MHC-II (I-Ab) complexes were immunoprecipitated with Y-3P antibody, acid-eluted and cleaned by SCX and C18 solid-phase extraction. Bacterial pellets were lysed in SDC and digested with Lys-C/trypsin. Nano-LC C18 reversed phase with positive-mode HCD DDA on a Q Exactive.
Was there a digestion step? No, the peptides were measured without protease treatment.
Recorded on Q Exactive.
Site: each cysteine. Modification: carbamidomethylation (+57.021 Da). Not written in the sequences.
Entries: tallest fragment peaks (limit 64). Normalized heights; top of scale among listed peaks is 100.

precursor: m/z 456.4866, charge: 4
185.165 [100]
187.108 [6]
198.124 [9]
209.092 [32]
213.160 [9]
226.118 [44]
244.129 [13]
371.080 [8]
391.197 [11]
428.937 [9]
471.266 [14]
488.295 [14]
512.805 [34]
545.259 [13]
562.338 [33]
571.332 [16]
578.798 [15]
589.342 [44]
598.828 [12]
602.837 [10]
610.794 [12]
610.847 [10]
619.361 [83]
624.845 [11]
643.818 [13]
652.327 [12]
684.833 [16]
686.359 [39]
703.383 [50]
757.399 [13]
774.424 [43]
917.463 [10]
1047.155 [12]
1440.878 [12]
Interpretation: LVDKFNQGM[+15.9949]ANTARKN
Probability correct: 90%
Modifications: oxidation on M9
Molecular formula: C76H127N25O25S
Monoisotopic mass: 1821.9156 Da
Bond coverage: 6 of 15
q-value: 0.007
From protein: Protein disulfide isomerase Creld2 (Creld2, Q9CYA0)
Residues: 35-50
Order not fixed by the main ion series: L1-V2, D3-F5, N6-M9, A13-N16
Fragment ions: 185.165: a2, 213.160: b2, 244.129: y2-NH3, 391.197: internal-DKF, 471.266: y4-NH3, 488.295: y4, 545.259: y10-NH3^2, 571.332: y5-H2O, 578.798: y11-CH4SO^2, 589.342: y5, 610.794: y11^2, 686.359: y6-NH3, 703.383: y6, 757.399: y7-NH3, 774.424: y7